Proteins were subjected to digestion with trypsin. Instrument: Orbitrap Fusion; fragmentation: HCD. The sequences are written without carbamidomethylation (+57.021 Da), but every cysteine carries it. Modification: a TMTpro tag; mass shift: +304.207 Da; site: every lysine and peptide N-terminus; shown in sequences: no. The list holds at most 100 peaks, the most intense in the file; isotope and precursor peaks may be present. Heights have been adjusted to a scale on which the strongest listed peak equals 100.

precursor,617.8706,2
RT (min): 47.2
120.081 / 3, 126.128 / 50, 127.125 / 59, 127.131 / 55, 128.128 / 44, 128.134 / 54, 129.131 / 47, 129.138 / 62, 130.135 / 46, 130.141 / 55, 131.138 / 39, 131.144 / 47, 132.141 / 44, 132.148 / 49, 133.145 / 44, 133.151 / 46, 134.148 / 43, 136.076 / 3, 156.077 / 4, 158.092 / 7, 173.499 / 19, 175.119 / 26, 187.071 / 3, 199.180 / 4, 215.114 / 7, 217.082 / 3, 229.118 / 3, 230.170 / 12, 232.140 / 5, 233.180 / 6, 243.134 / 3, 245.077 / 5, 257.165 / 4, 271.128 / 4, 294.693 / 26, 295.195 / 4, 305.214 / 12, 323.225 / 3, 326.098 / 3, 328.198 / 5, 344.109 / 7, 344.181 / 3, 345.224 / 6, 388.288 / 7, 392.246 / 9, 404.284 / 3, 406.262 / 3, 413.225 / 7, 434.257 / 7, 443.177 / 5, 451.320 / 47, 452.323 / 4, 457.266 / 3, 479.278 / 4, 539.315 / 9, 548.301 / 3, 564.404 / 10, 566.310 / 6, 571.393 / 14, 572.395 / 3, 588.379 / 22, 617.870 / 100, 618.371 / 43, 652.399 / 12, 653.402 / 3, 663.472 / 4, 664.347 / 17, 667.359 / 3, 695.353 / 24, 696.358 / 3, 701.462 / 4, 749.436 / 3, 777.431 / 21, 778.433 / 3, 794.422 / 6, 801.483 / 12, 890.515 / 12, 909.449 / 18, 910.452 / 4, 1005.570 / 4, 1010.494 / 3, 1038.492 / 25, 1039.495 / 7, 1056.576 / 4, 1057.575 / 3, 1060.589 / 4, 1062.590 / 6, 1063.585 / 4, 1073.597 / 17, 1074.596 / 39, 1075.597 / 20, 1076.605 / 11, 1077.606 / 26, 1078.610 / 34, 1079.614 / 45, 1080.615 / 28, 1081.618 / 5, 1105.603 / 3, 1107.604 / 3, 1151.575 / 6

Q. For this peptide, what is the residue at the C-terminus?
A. Arginine [R].

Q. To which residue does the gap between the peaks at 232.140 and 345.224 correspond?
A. The gap amounts to 113.084; the matching residue is leucine or isoleucine (L/I) at residue mass 113.084.

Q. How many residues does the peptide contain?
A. Residues: 8.

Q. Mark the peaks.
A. 617.870 = precursor++; 129.138 = reporter ion; 127.125 = reporter ion; 127.131 = reporter ion; 130.141 = reporter ion; 128.134 = reporter ion; 126.128 = reporter ion; 132.148 = reporter ion; 129.131 = reporter ion; 131.144 = reporter ion; 133.151 = reporter ion; 130.135 = reporter ion; 128.128 = reporter ion; 133.145 = reporter ion; 132.141 = reporter ion; 134.148 = reporter ion; 618.371 = precursor++ 13C; 131.138 = reporter ion; 175.119 = y1; 777.431 = b4; 664.347 = b3; 571.393 = y5; 890.515 = b5; 305.214 = cleaved tag; 801.483 = y7; 158.092 = y1-NH3; 434.257 = b1; 215.114 = y2-NH3; 345.224 = y3; 328.198 = y3-NH3; 232.140 = y2; 572.395 = y5 13C; 749.436 = a4; 344.181 = internal-TEL; 778.433 = b4 13C; 457.266 = internal-TELL; 406.262 = a1

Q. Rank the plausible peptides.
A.
1. ETELLLGR - 0.99

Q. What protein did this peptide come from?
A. AT-rich interactive domain-containing protein 4A (Arid4a, A0A0G2K094), residues 534 to 541 (other genes whose proteins hold it: 1).

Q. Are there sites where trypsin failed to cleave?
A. The peptide contains none.

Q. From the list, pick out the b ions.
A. b1, b3, b4 and b5.